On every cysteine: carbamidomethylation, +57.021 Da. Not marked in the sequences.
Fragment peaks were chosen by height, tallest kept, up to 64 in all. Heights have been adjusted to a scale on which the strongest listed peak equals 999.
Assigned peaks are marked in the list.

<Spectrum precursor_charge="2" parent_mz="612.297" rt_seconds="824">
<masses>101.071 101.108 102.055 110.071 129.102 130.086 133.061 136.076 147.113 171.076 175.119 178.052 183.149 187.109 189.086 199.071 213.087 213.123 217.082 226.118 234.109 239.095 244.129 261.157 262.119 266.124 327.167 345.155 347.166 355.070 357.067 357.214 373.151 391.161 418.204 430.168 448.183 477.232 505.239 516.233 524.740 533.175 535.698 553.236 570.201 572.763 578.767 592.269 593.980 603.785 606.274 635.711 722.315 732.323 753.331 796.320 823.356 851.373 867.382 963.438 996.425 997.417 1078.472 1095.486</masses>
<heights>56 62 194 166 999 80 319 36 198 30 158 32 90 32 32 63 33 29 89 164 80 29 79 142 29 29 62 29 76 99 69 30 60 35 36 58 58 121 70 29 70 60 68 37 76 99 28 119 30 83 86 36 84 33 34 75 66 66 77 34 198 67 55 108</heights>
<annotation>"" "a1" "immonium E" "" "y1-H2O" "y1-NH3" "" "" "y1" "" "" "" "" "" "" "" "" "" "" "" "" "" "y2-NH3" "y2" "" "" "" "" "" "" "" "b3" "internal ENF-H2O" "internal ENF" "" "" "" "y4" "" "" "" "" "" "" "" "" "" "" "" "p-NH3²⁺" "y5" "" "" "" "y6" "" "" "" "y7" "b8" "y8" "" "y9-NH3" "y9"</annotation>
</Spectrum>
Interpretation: KVENFESENK, probability 0.99
Modified residues: none | Chemical formula: C52H82N14O20 | Intensity explained: 46% | Backbone bonds with an ion: 8 of 9 | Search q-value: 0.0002 | Observed mass: 1222.579 Da | Stretches of unproven order: S7-E8

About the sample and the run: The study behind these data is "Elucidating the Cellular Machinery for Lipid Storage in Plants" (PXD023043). Sample: Nicotiana benthamiana. Sample conditions: material: leaf GFP affinity capture eluate; extract: GFP-Trap pull-down, in-gel trypsin digest. Proteins were proteolysed with trypsin. Acquired on Q Exactive.